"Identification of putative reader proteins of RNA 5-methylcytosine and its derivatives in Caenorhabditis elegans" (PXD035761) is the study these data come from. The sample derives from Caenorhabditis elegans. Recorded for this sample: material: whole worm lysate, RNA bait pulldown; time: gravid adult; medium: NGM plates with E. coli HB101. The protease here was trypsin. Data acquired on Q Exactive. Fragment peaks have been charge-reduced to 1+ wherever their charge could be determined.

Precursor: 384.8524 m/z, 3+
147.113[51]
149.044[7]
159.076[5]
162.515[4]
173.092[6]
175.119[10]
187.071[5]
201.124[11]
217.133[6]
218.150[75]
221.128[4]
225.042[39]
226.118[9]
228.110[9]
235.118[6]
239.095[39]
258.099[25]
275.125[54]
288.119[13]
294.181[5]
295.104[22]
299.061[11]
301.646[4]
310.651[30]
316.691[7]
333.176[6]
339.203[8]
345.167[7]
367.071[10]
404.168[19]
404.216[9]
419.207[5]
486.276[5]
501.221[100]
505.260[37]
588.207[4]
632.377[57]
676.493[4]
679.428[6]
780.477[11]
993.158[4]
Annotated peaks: 147.113 [y1 +K], 218.150 [y2 +A], 333.176 [y3 +D], 404.216 [y4 +A], 505.260 [y5 +T], 275.125 [b2 +HH], 404.168 [b3 +E], 501.221 [b4 +P], 201.124 [y2-17], 159.076 [internal AD-28], 173.092 [internal TA], 187.071 [internal AD], 288.119 [internal TAD]
Ranked matches:
- HHEPFTADAK: 99%
Formula: C51H73N15O16
Calculated monoisotopic mass: 1151.5360 Da
Share of listed intensity explained: 52%
Bond coverage: 8 of 9
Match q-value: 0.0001
From protein: Clustered mitochondria protein homolog (clu-1, P34466)
Taxon: Caenorhabditis elegans
Neutral mass: 1151.535 Da
Order not shown by the fragments: none